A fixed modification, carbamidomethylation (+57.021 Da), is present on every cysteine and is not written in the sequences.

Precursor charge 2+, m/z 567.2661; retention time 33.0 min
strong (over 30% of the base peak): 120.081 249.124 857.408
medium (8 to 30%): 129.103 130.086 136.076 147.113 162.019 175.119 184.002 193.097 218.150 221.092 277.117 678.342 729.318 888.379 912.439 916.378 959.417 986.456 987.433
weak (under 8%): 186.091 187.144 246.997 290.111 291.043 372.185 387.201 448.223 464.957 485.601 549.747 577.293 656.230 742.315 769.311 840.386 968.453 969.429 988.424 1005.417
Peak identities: 147.113 -> y1, 218.150 -> y2, 372.185 -> y6++, 857.408 -> y7, 986.456 -> y8, 277.117 -> b2, 656.230 -> b5, 769.311 -> b6, 916.378 -> b7, 987.433 -> b8, 129.103 -> y1-H2O, 130.086 -> y1-NH3, 840.386 -> y7-NH3, 968.453 -> y8-H2O, 969.429 -> y8-NH3, 249.124 -> a2, 888.379 -> a7, 959.417 -> a8, 120.081 -> imm(F)
Interpretation: FENNELFAK with a sodium ion in place of a proton (+21.982 Da); the site is not settled, probability 90%
Observed mass: 1132.518 Da

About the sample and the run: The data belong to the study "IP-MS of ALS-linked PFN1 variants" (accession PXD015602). Species sampled: Homo sapiens. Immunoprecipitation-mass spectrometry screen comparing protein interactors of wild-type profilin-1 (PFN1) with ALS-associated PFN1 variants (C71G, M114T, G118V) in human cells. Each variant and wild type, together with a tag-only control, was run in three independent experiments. Immunoprecipitates run briefly into a 4-20% gel, single band excised, reduced, alkylated, in-gel trypsin digested; nanoLC (C18AQ, 60 min gradient) on Q Exactive, positive ESI, top-10 DDA with HCD. Protease used: trypsin. Acquisition details: instrument Q Exactive, fragmentation HCD.